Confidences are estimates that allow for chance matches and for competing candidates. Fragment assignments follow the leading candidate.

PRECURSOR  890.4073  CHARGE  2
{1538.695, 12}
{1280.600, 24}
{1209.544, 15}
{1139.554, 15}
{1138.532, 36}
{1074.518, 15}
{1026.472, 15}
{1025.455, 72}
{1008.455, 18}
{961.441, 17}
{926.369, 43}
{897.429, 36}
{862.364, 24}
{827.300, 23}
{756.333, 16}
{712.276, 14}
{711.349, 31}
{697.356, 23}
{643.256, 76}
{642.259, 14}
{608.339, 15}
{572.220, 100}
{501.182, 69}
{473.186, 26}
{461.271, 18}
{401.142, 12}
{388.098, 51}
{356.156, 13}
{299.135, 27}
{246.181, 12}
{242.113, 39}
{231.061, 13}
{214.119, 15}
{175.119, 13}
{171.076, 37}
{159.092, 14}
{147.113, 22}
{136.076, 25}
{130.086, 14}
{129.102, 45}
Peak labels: 147.113 (y1 +K), 246.181 (y2 +V), 461.271 (y4 +SQ), 608.339 (y5 +F), 711.349 (y6 +C), 897.429 (y7 +W), 1538.695 (y14), 171.076 (b2 +[+42.0106]-AG), 242.113 (b3 +A), 299.135 (b4 +G), 356.156 (b5 +G), 129.102 (y1-H2O), 130.086 (y1-NH3), 1008.455 (y8-NH3), 214.119 (a3), 159.092 (imm. W)
Proposed sequence: [+42.0106]-AGAGGGNDIQWCFSQVK
P(correct): 0.99
PTMs: acetylation on the N-terminus
Molecular formula: C77H114N22O25S
Theoretical neutral mass: 1778.8046 Da
Precursor error: -2.6 ppm
Intensity explained: 33%
Bond coverage: 10 of 16
Source protein: Serine/threonine-protein phosphatase 2A 55 kDa regulatory subunit B alpha isoform (PPP2R2A, P63151)
Protein's organism: Homo sapiens
Measured neutral mass: 1778.800 Da
Order not fixed by the main ion series: A1-G2, G6-Q10, S14-Q15

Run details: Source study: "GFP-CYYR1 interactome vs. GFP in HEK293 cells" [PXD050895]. Material from Homo sapiens was analysed. Recorded for this sample: strain: HEK293; material: cell lysate; extract: GFP-Trap affinity pull-down. Proteolytic enzyme: trypsin. Setup: Q Exactive HF-X, HCD.